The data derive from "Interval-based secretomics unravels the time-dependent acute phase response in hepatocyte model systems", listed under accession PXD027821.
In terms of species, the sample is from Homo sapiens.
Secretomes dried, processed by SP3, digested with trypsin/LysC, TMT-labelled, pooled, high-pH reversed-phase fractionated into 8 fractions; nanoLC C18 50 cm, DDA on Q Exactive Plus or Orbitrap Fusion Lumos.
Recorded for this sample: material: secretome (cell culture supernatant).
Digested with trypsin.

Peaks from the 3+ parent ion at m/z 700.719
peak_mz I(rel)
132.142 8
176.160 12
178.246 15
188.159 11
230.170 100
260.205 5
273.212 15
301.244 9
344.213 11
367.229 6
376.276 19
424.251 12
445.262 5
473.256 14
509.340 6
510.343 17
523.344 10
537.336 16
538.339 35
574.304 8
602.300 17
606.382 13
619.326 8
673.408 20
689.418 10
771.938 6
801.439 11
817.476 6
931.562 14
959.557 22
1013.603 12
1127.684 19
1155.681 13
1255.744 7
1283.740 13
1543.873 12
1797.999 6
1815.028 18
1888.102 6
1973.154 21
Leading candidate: (tmt)-NEEK(tmt)PVQM(ox)M(ox)FK(tmt)
Posterior probability: 99%
Theoretical neutral mass: 2099.1364 Da; Share of listed intensity explained: 48%; Cleavages seen: 8 of 10; From protein: Serpin B6 (SERPINB6, P35237); Organism: Homo sapiens; Precursor neutral mass: 2099.135 Da; Residues whose order the peaks leave open: P5-V6
Fragment matches: 376.276 = y1 +K(tmt) | 523.344 = y2 +F | 344.213 = b1 +(tmt)-N | 473.256 = b2 +E | 602.300 = b3 +E | 959.557 = b4 +K(tmt) | 1155.681 = b6 +PV | 1283.740 = b7 +Q | 606.382 = y3-64 | 445.262 = a2 | 574.304 = a3 | 931.562 = a4 | 1127.684 = a6 | 1255.744 = a7 | 230.170 = tag ion